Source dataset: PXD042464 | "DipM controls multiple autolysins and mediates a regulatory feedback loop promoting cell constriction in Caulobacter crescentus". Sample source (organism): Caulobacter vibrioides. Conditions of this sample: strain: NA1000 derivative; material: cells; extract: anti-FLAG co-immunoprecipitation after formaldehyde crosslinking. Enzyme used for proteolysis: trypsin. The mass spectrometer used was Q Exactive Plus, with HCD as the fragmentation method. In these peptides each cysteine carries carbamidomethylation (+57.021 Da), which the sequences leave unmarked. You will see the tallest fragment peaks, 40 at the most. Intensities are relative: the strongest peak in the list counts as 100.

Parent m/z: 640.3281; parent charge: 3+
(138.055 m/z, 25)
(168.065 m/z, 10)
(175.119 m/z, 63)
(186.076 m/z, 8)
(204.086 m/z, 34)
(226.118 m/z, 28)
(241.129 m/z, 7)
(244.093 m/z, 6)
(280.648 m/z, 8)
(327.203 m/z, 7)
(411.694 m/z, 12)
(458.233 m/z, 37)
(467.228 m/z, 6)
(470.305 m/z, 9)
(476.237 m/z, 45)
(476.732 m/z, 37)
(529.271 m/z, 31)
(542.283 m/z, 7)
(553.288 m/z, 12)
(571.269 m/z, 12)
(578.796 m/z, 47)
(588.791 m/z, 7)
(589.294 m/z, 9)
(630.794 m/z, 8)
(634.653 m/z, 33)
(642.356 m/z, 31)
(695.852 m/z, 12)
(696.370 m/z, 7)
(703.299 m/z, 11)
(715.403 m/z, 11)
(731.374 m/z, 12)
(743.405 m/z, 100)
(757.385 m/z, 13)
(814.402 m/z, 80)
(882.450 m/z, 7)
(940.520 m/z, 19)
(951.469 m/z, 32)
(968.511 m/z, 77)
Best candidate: TRVISGEPQHGDLAPADR (99%)
PTMs: none | Molecular formula: C80H131N27O28 | Calculated mass: 1917.9657 Da | Error: -1.7 ppm | Share of listed intensity explained: 74% | From protein: Holliday junction branch migration complex subunit RuvB (ruvB, B8H454) | Species: Caulobacter vibrioides | Observed mass: 1917.962 Da | Stretches of unproven order: T1-I4, S5-E7, P8-Q9, P15-D17
Annotated peaks: 175.119 is y1 | 226.118 is internal PQ | 241.129 is b2-NH3 | 458.233 is y4 | 467.228 is y9-H2O 2+ | 470.305 is b4 | 476.237 is y9 2+ | 529.271 is y5 | 553.288 is b10 2+ | 588.791 is y11 2+ | 589.294 is y11 2+ M+1 | 630.794 is b12-NH3 2+ | 634.653 is prec-NH3 3+ | 642.356 is y6 | 695.852 is b13 2+ | 715.403 is a7 | 731.374 is b14 2+ | 743.405 is b7 | 757.385 is y7 | 814.402 is y8 | 940.520 is a9 | 951.469 is y9 | 968.511 is b9